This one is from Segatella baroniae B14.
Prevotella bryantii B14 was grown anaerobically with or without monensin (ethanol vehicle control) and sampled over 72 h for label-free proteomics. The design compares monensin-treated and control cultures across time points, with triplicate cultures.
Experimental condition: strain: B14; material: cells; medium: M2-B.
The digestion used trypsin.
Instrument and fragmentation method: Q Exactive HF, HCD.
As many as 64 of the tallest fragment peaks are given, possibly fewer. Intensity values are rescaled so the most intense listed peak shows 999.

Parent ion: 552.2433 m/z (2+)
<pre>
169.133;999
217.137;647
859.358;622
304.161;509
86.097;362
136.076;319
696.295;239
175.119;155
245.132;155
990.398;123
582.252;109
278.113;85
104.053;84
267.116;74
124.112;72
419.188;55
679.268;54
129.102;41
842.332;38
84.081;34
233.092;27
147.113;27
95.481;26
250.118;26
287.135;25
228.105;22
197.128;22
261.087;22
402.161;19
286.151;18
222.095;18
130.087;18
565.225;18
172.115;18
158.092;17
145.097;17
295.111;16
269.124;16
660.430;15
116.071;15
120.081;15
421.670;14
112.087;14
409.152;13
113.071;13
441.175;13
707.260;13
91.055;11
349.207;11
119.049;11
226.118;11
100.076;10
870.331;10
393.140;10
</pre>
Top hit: LMYNYDER
Est. probability: 99%
Other candidates: n/a
Elemental formula: C48H70N12O16S
Calculated mass: 1102.4753 Da
Precursor mass error: -3.0 ppm
Explained intensity: 72%
Bond coverage: 7 of 7
Protein match: TonB-dependent receptor (PBR_0283, D8DV04)
Taxon: Segatella baroniae
Neutral mass: 1102.472 Da
What each peak is: 86.097 is L/I immonium, 104.053 is M immonium, 112.087 is R-NH3 immonium, 136.076 is Y immonium, 158.092 is y1-NH3, 175.119 is y1, 217.137 is a2, 245.132 is b2, 250.118 is int YN-CO, 267.116 is int MY-CO, 278.113 is int YN, 286.151 is y2-H2O, 287.135 is y2-NH3, 295.111 is int MY, 304.161 is y2, 393.140 is int NYD, 402.161 is y3-NH3, 409.152 is int MYN, 419.188 is y3, 421.670 is y6-NH3^2, 441.175 is int YNY, 565.225 is y4-NH3, 582.252 is y4, 679.268 is y5-NH3, 696.295 is y5, 842.332 is y6-NH3, 859.358 is y6, 990.398 is y7